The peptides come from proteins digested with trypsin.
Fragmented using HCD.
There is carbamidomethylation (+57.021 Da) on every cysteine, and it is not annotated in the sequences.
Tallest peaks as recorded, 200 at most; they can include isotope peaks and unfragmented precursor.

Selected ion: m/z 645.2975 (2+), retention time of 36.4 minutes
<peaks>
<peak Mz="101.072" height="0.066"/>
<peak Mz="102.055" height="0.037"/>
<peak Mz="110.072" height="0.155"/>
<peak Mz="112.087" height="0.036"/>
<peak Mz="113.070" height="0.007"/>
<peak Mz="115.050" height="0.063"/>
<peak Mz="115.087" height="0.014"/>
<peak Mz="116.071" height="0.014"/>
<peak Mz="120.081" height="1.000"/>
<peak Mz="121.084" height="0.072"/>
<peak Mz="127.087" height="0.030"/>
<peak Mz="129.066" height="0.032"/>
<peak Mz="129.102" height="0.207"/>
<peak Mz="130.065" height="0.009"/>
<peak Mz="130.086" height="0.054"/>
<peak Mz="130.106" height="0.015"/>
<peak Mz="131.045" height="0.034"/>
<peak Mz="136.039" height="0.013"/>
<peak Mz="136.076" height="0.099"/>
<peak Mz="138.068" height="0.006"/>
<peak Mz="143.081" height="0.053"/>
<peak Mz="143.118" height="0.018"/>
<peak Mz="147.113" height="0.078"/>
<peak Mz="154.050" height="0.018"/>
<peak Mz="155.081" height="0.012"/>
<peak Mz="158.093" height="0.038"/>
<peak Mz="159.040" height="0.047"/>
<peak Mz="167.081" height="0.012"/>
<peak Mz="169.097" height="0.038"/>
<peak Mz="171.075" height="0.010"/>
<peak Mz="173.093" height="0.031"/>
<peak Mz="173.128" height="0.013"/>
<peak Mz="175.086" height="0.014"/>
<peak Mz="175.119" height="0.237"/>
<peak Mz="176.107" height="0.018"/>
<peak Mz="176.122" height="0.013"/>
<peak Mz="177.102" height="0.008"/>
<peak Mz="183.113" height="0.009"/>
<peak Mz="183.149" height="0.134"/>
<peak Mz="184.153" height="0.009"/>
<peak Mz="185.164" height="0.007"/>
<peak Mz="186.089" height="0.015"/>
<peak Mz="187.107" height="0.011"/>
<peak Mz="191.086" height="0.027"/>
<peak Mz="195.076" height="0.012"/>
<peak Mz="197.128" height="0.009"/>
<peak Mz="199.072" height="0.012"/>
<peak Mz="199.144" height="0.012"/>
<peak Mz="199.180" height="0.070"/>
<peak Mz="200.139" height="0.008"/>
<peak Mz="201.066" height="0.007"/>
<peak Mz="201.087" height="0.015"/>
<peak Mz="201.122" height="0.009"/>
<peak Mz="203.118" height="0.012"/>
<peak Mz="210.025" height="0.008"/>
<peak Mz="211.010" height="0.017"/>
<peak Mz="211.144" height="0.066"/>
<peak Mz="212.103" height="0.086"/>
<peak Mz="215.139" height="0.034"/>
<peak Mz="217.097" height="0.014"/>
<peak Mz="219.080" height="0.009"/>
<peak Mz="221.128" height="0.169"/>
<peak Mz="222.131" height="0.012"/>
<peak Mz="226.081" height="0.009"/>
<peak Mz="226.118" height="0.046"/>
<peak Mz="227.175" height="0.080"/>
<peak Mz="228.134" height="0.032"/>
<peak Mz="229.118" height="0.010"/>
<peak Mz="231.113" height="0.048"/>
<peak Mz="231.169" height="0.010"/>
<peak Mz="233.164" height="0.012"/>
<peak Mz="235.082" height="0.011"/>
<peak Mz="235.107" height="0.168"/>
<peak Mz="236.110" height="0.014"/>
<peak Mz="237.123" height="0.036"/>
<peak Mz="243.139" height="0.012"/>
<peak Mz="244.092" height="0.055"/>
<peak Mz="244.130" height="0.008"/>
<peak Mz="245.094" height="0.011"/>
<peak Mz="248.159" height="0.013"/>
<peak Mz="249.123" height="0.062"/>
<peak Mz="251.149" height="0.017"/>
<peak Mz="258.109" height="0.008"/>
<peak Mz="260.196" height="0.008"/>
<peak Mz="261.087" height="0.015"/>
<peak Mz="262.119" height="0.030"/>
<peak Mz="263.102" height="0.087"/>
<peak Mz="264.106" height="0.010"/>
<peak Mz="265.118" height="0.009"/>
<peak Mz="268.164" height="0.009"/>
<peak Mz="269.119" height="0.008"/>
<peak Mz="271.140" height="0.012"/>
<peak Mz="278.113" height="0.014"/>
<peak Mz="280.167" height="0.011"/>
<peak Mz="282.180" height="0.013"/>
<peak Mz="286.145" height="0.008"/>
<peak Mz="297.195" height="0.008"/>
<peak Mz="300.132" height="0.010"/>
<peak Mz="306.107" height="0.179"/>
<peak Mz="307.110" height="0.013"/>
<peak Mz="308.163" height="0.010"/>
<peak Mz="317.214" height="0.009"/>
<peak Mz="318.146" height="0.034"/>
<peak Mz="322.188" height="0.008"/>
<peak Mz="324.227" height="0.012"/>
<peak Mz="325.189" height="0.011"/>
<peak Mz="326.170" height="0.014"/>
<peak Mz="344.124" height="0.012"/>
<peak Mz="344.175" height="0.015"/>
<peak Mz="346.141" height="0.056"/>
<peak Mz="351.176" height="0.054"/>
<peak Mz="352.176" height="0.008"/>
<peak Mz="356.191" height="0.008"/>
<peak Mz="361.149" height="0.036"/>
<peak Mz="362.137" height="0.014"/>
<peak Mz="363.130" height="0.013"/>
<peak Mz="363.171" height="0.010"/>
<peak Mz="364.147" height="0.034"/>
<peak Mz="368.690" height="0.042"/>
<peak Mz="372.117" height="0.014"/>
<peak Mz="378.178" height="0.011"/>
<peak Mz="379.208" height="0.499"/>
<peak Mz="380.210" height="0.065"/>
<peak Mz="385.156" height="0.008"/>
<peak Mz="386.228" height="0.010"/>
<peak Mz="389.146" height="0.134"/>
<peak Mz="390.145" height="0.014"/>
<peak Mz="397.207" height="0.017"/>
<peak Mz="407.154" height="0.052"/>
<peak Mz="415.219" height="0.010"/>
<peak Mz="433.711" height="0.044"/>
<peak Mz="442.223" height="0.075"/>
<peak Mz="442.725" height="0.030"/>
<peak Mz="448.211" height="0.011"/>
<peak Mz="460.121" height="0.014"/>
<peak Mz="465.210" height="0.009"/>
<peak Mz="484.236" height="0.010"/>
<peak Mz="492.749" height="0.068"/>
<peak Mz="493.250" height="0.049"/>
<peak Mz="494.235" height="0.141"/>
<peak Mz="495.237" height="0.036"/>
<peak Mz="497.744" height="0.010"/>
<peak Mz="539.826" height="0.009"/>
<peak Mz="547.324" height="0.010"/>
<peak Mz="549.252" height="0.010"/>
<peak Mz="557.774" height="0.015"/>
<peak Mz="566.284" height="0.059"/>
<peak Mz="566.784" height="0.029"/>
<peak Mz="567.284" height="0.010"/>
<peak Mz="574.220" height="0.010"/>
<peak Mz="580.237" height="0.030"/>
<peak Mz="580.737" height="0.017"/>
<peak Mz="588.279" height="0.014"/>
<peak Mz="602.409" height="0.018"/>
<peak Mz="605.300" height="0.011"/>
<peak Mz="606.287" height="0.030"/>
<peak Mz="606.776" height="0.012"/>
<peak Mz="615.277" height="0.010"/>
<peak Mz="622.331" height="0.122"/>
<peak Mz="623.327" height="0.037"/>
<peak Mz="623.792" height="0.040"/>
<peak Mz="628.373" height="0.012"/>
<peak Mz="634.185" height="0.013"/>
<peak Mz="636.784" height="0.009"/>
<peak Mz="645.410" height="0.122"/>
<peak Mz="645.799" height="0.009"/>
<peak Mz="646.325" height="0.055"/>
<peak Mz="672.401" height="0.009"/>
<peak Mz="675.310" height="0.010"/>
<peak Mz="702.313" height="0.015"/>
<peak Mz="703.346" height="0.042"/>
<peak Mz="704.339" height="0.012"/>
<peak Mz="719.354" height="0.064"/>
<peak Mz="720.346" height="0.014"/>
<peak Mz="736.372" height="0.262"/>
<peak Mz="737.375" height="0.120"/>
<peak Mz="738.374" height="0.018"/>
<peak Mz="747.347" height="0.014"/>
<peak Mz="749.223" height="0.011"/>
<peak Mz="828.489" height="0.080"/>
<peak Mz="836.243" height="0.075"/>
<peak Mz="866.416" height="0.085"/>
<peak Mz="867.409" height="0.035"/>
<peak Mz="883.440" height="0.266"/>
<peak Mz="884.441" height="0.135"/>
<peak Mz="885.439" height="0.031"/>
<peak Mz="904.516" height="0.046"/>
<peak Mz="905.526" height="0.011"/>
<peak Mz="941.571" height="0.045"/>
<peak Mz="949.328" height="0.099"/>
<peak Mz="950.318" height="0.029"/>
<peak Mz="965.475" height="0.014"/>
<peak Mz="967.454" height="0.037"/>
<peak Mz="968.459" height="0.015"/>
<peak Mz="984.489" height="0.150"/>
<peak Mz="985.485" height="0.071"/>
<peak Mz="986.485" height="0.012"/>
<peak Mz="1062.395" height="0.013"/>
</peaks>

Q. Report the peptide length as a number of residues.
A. A total of 10 residues.

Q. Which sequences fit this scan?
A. (carb)-DFTFNKDGFR
How sure: firm

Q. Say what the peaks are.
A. 112.087 = Imm-R-17, 120.081 = Imm-F, 121.084 = Imm-F M+1, 131.045 = a1, 158.093 = y1-17, 159.040 = b1, 175.119 = y1, 176.122 = y1 M+1, 221.128 = int FT-28, 222.131 = int FT-28 M+1, 231.113 = int FT-18, 244.130 = int KD, 249.123 = int FT, 262.119 = int FN, 278.113 = a2, 306.107 = b2, 307.110 = b2 M+1, 322.188 = y2, 368.690 = y6^2, 379.208 = y3, 380.210 = y3 M+1, 389.146 = b3-18, 390.145 = b3-18 M+1, 407.154 = b3, 433.711 = y7-17^2, 442.223 = y7^2, 442.725 = y7^2 M+1, 484.236 = y8-17^2, 492.749 = y8^2, 493.250 = y8^2 M+1, 494.235 = y4, 495.237 = y4 M+1, 557.774 = y9-17^2, 566.284 = y9^2, 566.784 = y9^2 M+1, 567.284 = y9^2 M+2, 605.300 = y5-17, 622.331 = y5, 636.784 = p-17^2, 736.372 = y6, 737.375 = y6 M+1, 738.374 = y6 M+2, 866.416 = y7-17, 883.440 = y7, 884.441 = y7 M+1, 885.439 = y7 M+2, 967.454 = y8-17, 968.459 = y8-17 M+1, 984.489 = y8, 985.485 = y8 M+1, 986.485 = y8 M+2

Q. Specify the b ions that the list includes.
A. b1, b2 and b3.